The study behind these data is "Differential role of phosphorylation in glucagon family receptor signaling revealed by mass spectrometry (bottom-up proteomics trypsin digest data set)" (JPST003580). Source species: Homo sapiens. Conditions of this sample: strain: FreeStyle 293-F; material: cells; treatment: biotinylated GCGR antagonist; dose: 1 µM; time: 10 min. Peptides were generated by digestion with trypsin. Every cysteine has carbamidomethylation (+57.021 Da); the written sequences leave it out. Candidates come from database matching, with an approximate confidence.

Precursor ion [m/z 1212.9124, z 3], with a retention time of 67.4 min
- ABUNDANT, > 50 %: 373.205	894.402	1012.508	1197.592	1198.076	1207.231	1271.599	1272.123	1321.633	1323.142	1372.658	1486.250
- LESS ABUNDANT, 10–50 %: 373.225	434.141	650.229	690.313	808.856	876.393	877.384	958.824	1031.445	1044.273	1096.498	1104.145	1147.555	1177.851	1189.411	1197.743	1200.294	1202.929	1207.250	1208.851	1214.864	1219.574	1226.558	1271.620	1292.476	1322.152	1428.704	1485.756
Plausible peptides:
#1 CSEGSFLLTTFPRPVTVEPMDQLDDEEGLPEK	0.90
Mods: only the fixed ones | From protein: Non-POU domain-containing octamer-binding protein (NONO, Q15233) | Protein's organism: Homo sapiens | Observed mass: 3635.715 Da | Stretches of unproven order: C1-G4, S5-L7, P12-L23, D24-L29, P30-K32
Peaks accounted for:
m/z 373.205: y3 +PEK
m/z 1031.445: y9
m/z 1197.592: y21^2
m/z 1321.633: y23^2 +TF
m/z 1428.704: y25^2 +LT
m/z 434.141: b4
m/z 894.402: b8
m/z 1096.498: b10 +TT
m/z 650.229: b6-H2O
m/z 876.393: b8-H2O
m/z 1207.231: parent-NH3^3